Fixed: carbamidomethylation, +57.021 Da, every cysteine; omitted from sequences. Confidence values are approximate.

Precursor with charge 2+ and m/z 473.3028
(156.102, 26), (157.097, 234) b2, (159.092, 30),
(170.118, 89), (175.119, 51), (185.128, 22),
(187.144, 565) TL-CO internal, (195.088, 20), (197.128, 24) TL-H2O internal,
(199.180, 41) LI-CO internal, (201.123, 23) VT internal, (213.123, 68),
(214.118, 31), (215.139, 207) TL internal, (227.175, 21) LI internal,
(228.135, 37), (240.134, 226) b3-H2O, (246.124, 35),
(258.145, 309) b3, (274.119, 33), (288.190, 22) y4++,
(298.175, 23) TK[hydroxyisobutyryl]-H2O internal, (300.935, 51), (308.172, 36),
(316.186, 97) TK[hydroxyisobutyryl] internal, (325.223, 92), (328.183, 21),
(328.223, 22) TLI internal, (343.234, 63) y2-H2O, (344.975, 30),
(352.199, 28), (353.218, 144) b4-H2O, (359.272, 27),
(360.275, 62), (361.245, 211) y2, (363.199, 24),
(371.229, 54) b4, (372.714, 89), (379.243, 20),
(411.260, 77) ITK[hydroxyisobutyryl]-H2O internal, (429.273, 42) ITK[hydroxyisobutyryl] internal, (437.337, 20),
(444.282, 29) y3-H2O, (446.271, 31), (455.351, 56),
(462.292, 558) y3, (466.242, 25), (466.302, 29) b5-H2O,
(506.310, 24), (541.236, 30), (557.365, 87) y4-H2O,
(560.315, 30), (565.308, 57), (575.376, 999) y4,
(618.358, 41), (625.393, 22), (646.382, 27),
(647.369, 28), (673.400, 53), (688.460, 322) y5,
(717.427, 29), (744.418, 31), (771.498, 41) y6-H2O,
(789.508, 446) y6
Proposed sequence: GVTLITK[hydroxyisobutyryl]K (prob. 85%) or GVTLITKK[hydroxyisobutyryl] (prob. 5%)
The fragments leave the site open.
Modified residues: hydroxyisobutyrylation on K7
Elemental formula: C43H80N10O13
Theoretical neutral mass: 944.5906 Da
Matched intensity: 78%
Backbone bonds with an ion: 5 of 7
Observed mass: 944.591 Da
Stretches of unproven order: G1-V2, K7-K8

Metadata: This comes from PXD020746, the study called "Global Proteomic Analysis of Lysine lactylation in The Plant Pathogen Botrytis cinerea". Conditions of this sample: organism: Botrytis cinerea; strain: B05.10; material: mycelium; genotype: wild type; medium: YEPD; extract: anti-lactyllysine enriched tryptic peptides. Cleavage enzyme: trypsin. MS instrument: Q Exactive HF | fragmentation: HCD.